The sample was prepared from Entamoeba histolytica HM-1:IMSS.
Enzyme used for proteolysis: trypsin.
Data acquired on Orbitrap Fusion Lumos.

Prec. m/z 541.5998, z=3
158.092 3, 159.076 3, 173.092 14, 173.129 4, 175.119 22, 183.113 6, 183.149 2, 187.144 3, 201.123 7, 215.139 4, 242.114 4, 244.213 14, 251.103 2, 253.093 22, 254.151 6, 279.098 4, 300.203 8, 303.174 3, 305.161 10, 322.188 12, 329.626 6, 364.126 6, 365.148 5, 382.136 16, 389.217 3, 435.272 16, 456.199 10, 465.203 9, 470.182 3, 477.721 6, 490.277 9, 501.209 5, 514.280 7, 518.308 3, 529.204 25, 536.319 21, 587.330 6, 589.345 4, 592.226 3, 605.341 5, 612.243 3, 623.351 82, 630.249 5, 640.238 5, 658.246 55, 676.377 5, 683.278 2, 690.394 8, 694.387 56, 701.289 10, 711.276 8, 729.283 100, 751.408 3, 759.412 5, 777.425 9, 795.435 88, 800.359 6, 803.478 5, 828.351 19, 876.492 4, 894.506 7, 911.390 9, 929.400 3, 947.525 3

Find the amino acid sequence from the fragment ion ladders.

Precursor m/z 541.5998, charge 3+, neutral mass 1621.778 Da.

y ladder from the C-terminus, baseline water + proton = 19.018:
y1 175.119: +156.101 = R
y2 322.188: +147.069 = F
y3 435.272: +113.084 = L/I
y4 536.319: +101.047 = T
y5 623.351: +87.032 = S
y6 694.387: +71.036 = A
y7 795.435: +101.048 = T
y8 894.506: +99.071 = V
Between the last y ion and the whole peptide (MH+): 728.28 = an open gap

Beginning at a proton (1.007), read the b ions from the N-terminus:
b2 253.093: +252.086 = maybe D + H; order not shown
b3 382.136: +129.043 = E
b4 529.204: +147.068 = F
b5 658.246: +129.042 = E
b6 729.283: +71.037 = A
b7 828.351: +99.068 = V
b8 929.400: +101.049 = T

What the steps support is [252.086]EFEAVTASTLFR; they leave the rest open. Any L could be I.

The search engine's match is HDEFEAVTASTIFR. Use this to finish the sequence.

The gap of 252.086 is HD, calculated 252.086.
The peptide's calculated mass is 1621.774 Da.

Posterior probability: 99%
Fragment matches:
* 175.119 = y1
* 322.188 = y2
* 435.272 = y3
* 536.319 = y4
* 623.351 = y5
* 694.387 = y6
* 795.435 = y7
* 894.506 = y8
* 253.093 = b2
* 382.136 = b3
* 529.204 = b4
* 658.246 = b5
* 329.626 = b5++
* 729.283 = b6
* 365.148 = b6++
* 828.351 = b7
* 929.400 = b8
* 465.203 = b8++
* 158.092 = y1-NH3
* 305.161 = y2-NH3
* 518.308 = y4-H2O
* 605.341 = y5-H2O
* 303.174 = y5-H2O++
* 676.377 = y6-H2O
* 777.425 = y7-H2O
* 389.217 = y7-H2O++
* 876.492 = y8-H2O
* 947.525 = y9-H2O
* 364.126 = b3-H2O
* 640.238 = b5-H2O
* 711.276 = b6-H2O
* 911.390 = b8-H2O
* 456.199 = b8-H2O++
* 501.209 = a4
* 630.249 = a5
* 701.289 = a6
* 800.359 = a7
* 159.076 = int. AS
* 173.092 = int. TA
* 173.129 = int. VT-CO
* 183.113 = int. VT-H2O
* 187.144 = int. TI-CO
* 201.123 = int. VT
* 215.139 = int. TI